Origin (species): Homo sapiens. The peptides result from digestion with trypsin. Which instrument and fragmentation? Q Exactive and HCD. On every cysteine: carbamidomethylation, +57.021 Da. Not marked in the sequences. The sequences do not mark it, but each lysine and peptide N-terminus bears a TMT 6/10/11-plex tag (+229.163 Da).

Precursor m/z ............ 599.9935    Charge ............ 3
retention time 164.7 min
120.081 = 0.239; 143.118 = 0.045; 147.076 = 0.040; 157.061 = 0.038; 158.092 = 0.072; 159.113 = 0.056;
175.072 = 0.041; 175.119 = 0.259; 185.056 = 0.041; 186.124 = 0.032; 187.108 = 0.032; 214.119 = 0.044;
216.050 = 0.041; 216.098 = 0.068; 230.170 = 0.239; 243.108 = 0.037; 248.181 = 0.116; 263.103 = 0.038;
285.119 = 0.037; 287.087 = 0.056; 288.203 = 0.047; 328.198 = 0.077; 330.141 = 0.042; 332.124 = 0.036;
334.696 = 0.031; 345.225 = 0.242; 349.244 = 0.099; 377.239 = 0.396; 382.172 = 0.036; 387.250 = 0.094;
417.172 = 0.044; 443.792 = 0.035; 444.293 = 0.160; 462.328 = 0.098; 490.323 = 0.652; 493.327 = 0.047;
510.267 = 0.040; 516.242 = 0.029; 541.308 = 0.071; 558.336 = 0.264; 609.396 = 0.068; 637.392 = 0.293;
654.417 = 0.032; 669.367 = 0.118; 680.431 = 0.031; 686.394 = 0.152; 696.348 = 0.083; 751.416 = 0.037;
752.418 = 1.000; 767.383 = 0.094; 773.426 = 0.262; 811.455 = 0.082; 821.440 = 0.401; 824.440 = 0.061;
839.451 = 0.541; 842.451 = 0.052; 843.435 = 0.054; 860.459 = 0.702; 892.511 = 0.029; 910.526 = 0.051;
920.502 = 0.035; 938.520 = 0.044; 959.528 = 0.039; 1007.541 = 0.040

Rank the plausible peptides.
FLFDSVSSQNVGLR
How sure: high

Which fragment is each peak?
[(120.081, "imm(F)"), (147.076, "int SS-CO"), (157.061, "int SS-H2O"), (158.092, "y1-NH3"), (159.113, "int SV-CO"), (175.072, "int SS"), (175.119, "y1"), (186.124, "int NV-CO"), (187.108, "int SV"), (214.119, "int NV"), (216.098, "int SQ"), (230.170, "tag ion"), (243.108, "int QN"), (263.103, "int FD"), (288.203, "y2"), (328.198, "y3-NH3"), (330.141, "int SQN"), (345.225, "y3"), (349.244, "a1"), (377.239, "b1"), (417.172, "int SSQN"), (444.293, "y4"), (462.328, "a2"), (490.323, "b2"), (541.308, "y5-NH3"), (558.336, "y5"), (609.396, "a3"), (637.392, "b3"), (669.367, "y6-NH3"), (686.394, "y6"), (752.418, "b4"), (773.426, "y7"), (811.455, "a5"), (821.440, "b5-H2O"), (839.451, "b5"), (842.451, "y8-H2O"), (843.435, "y8-NH3"), (860.459, "y8"), (910.526, "a6"), (920.502, "b6-H2O"), (938.520, "b6"), (959.528, "y9"), (1007.541, "b7-H2O")]

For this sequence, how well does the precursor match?
Computed m/z 599.9947, giving -2.1 ppm error.